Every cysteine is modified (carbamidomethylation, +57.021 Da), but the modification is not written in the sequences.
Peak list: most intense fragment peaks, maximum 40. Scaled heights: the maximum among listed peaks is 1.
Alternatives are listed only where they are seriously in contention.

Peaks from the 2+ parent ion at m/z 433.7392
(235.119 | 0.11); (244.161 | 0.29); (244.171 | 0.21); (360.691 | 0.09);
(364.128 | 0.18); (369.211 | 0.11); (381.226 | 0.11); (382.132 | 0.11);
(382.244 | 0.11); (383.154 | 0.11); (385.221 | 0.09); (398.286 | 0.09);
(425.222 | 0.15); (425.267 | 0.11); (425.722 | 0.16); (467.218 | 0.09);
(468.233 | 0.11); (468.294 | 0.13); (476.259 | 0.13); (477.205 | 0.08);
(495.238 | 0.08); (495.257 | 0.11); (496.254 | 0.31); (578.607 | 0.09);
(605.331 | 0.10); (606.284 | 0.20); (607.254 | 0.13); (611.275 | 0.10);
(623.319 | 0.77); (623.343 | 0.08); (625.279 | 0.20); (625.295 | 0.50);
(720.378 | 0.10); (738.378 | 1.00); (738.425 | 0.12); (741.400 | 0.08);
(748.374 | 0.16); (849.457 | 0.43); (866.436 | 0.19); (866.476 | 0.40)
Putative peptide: KIEDHPK [0.99]
Mods: none
Elemental formula: C38H63N11O12
Mass error: -2.2 ppm
Matched intensity: 54%
From protein: Retrotransposon protein, putative, unclassified (LOC_Os11g18350, Q2R6Z5)
Protein positions: 95-101
Taxon: Oryza sativa
Order not fixed by the main ion series: none
Identified fragments:
244.161  y2
381.226  y3
496.254  y4
625.295  y5
738.378  y6
623.319  b5
720.378  b6
360.691  b6^2
235.119  b4-17^2
606.284  b5-17
425.222  precursor-17^2
866.476  precursor
425.722  precursor-17^2 isotope

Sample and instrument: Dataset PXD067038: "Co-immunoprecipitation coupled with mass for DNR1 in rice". In terms of species, the sample is from Oryza sativa. Experimental condition: strain: Zhonghua 11; genotype: pAct::DNR1-Flag transgenic; treatment: anti-Flag co-immunoprecipitation of DNR1-Flag; extract: anti-Flag immunoprecipitate, gel band. Protein digestion was performed with trypsin. Instrument = autoflex; fragmentation = CID.